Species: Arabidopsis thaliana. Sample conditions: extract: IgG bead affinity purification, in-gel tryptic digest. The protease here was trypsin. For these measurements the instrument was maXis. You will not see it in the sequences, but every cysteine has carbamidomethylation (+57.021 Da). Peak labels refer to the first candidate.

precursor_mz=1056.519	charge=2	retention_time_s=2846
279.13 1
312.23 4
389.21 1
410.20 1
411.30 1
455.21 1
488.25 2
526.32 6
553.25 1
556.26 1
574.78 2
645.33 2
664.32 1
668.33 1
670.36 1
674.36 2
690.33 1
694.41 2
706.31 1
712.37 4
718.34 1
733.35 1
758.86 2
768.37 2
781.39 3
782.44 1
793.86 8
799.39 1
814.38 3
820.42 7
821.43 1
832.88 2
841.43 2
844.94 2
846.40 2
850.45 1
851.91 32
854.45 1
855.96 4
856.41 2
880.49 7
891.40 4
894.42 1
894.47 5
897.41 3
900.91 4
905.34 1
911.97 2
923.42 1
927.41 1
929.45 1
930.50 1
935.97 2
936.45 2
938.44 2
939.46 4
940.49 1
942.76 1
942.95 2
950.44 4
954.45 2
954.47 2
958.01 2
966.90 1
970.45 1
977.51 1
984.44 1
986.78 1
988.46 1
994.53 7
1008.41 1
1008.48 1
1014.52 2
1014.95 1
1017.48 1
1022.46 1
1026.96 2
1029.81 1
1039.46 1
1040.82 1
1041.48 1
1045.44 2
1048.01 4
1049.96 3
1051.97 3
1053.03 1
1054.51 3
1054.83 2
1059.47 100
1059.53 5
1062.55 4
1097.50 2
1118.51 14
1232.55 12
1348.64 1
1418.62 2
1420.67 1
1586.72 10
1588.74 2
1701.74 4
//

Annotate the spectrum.
389.21 y3; 718.34 y6; 1118.51 y10; 1232.55 y11; 1418.62 y12; 1586.72 y14; 793.86 y14++; 1701.74 y15; 900.91 y16++; 950.44 y17++; 312.23 b3; 411.30 b4; 526.32 b5; 694.41 b7; 880.49 b8; 994.53 b9; 977.51 b9-NH3; 1048.01 precursor-NH3++

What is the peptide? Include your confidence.
1. VIVVDPAWNPSTDNQSVDR, 0.99

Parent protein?
Protein CHROMATIN REMODELING 24 (CHR24, Q8W103), residues 822 to 840; it is shared, with other genes numbering 4.

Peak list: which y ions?
y3, y6, y10, y11, y12, y14, y15, y16 and y17.